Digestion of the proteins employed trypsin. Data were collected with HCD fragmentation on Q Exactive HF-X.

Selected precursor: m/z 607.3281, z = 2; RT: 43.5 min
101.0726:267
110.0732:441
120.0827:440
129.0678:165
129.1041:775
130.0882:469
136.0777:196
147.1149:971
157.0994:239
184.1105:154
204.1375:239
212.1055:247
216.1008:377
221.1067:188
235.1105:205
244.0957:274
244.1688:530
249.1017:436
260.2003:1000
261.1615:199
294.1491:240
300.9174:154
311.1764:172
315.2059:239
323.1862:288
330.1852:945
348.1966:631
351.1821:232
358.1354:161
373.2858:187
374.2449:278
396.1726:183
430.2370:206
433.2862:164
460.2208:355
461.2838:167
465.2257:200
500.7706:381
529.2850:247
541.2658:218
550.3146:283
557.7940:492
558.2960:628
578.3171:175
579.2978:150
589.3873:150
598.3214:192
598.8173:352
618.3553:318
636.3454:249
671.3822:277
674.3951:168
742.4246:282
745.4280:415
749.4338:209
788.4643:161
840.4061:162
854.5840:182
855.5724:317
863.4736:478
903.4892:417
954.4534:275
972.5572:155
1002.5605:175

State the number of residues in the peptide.
Residues: 11.

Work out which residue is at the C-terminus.
Lysine, i.e. K.

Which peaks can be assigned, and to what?
imm H (110.0732), imm F (120.0827), a2 (129.1041), y1-NH3 (130.0882), y1 (147.1149), b2 (157.0994), y2 (260.2003), int(LF) (261.1615), a4 (323.1862), b4 (351.1821), y3 (374.2449), b5 (465.2257), y8 2+ (500.7706), y9 2+ (529.2850), a6 (550.3146), y10 2+ (557.7940), y10 2+ iso1 (558.2960), b6 (578.3171), precursor-H2O 2+ (598.3214), precursor-NH3 2+ (598.8173), y5 (636.3454), y6 (749.4338), b8 (840.4061), y7 (863.4736), b9 (954.4534)

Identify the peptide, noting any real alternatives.
VGGHNLFDNLK
Probability: 99%

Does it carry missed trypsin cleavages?
The peptide contains none.

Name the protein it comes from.
Aldo/keto reductase (KII88_05925, A0AB35FZC0, Leuconostoc gelidum), residues 25 to 35; it is shared, with other genes numbering 2.

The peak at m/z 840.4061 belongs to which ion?
m/z 840.4061: b8, the first 8 residues (VGGHNLFD), charge 1+.

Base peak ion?
That peak, m/z 260.2003, is y2: the last 2 residues (LK), charge 1+.